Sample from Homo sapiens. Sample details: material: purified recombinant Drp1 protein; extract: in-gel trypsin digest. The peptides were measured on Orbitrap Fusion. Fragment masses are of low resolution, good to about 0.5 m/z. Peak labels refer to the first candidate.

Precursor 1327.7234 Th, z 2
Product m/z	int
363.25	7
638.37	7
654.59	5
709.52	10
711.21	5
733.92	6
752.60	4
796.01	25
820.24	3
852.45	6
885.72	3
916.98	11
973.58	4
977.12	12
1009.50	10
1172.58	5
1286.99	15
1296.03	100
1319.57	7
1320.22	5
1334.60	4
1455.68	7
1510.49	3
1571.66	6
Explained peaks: no ion series assigned
First choice: not identified